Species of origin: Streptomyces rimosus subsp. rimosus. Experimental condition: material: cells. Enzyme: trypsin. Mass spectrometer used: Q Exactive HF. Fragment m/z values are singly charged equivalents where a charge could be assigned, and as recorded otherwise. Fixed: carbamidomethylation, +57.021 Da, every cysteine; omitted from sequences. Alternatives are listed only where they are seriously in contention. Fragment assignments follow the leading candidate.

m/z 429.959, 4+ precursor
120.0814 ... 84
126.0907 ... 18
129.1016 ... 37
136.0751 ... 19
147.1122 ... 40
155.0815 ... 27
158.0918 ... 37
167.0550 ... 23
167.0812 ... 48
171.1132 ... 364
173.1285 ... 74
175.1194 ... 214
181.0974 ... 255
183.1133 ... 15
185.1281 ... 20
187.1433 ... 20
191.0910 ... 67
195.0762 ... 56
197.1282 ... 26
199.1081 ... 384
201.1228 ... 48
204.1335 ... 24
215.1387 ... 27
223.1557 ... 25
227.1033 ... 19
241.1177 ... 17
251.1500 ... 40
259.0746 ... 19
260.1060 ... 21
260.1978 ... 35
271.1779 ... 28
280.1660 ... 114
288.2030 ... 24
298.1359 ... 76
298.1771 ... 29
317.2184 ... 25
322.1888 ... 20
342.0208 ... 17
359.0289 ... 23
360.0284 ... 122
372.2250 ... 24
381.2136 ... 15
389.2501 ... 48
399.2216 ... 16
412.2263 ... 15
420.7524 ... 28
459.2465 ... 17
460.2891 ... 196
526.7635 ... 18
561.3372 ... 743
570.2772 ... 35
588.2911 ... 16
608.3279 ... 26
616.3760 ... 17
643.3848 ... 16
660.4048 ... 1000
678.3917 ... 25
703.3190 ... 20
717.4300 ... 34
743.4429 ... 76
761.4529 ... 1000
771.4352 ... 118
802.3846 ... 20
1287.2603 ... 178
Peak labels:
* 175.1194 = y1
* 322.1888 = y2
* 459.2465 = y3
* 588.2911 = y4
* 703.3190 = y5
* 802.3846 = y6
* 526.7635 = y8^2+
* 158.0918 = y1-NH3
* 570.2772 = y4-H2O
* 259.0746 = b2-H2O
* 120.0814 = immonium F
Best hit: EM(+15.99)LAGFHLVDEHFR
Confidence: 90%
Mods: oxidation on M2; Backbone bonds with an ion: 7 of 13; Source protein: Glucose-6-phosphate isomerase (pgi, A0ABY3Z9F7); Position in protein: 295-308; Protein's organism: Streptomyces rimosus